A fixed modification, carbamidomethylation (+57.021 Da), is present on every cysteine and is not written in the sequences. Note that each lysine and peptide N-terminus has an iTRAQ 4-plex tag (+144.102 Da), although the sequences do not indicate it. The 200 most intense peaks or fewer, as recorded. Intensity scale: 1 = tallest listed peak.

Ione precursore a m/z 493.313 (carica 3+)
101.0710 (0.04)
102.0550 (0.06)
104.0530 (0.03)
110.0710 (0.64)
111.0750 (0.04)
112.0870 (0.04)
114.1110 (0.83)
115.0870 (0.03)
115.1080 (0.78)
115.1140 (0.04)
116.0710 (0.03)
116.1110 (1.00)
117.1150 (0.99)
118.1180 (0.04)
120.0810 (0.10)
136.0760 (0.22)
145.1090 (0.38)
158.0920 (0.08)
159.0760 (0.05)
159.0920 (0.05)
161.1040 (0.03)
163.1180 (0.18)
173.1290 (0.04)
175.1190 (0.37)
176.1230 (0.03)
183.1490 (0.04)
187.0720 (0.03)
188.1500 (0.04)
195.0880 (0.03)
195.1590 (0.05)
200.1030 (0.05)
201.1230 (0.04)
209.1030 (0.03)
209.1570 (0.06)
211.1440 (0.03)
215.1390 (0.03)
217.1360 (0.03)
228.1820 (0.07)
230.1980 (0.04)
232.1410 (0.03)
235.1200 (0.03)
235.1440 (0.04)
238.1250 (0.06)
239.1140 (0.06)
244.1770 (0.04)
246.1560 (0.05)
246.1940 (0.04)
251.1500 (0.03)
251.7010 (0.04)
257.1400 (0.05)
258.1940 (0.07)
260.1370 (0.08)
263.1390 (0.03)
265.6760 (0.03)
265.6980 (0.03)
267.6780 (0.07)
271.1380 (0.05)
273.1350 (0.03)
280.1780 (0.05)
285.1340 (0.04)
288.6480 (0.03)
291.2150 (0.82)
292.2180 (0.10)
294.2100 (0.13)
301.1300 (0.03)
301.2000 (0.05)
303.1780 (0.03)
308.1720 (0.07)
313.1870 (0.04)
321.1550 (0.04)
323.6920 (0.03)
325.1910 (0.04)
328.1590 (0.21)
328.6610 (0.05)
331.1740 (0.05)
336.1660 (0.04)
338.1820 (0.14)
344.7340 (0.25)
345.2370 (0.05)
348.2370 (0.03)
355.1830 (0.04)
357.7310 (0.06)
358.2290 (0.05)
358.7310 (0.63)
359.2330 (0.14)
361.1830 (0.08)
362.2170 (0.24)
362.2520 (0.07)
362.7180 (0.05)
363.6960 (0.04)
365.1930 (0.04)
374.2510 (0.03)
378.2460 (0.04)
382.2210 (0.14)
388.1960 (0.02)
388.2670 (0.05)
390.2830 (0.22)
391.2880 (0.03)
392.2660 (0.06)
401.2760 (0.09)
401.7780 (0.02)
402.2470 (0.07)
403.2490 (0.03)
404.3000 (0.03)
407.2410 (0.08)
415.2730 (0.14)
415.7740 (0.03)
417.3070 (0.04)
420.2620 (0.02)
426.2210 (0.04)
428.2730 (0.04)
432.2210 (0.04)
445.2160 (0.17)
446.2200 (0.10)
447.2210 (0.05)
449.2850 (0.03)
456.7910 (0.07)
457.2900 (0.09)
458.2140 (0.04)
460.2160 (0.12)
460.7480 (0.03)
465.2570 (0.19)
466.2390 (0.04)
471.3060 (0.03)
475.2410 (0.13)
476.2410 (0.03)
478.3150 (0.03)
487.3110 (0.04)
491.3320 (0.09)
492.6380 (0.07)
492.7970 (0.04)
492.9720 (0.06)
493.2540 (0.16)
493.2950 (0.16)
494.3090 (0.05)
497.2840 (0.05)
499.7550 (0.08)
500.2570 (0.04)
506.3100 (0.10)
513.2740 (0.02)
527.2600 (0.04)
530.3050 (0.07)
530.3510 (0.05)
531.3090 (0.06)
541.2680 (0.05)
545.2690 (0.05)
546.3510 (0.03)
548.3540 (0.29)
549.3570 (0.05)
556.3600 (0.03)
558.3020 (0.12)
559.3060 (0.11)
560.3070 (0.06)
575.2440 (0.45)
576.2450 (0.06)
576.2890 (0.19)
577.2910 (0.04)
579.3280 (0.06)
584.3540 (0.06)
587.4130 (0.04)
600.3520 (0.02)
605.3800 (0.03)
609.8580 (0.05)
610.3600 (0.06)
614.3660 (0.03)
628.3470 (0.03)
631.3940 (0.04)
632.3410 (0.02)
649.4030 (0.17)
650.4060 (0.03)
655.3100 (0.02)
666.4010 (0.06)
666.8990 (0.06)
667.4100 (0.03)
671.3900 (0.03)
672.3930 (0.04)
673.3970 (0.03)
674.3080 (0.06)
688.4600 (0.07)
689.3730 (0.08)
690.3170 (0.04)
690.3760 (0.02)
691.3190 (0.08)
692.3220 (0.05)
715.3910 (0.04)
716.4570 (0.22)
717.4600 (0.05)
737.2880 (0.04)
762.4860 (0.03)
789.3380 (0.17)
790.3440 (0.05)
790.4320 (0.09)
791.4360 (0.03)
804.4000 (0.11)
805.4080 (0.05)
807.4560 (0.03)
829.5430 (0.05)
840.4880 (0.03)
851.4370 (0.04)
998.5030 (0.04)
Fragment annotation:
* 291.22 = y1
* 390.28 = y2
* 491.33 = y3
* 548.35 = y4
* 649.40 = y5
* 762.49 = y6
* 417.31 = b1
* 209.16 = b1++
* 265.70 = b2++
* 587.41 = b3
* 294.21 = b3++
* 716.46 = b4
* 358.73 = b4++
* 829.54 = b5
* 415.27 = b5++
* 265.68 = y4-H2O++
* 631.39 = y5-H2O
* 456.79 = b6-H2O++
* 688.46 = a4
* 487.31 = parent-H2O+++
* 102.06 = Imm-E
* 145.11 = tag ion
* 114.11 = tag reporter
* 115.11 = tag reporter
* 115.11 = tag reporter
* 116.11 = tag reporter
* 117.12 = tag reporter
* 118.12 = tag reporter M+1
* 292.22 = y1 M+1
* 359.23 = b4++ M+1
* 391.29 = y2 M+1
* 415.77 = b5++ M+1
* 549.36 = y4 M+1
* 650.41 = y5 M+1
* 717.46 = b4 M+1
Rank 1: KLGELTGTVK [99%]
Modified residues: only the fixed ones
Explained intensity: 41%
Source protein: Mitochondrial import inner membrane translocase subunit TIM44 (Timm44, O35857)
Location: 121-130
Species: Mus musculus
Order taken from the database: none

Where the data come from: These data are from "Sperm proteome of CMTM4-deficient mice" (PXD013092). Sample: Mus musculus. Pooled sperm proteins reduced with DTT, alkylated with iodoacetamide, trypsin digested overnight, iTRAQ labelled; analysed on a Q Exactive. Recorded for this sample: material: sperm; itraq mix: Cmtm4 knockout and wild type. Protease used: trypsin. What were the spectra measured on? Q Exactive.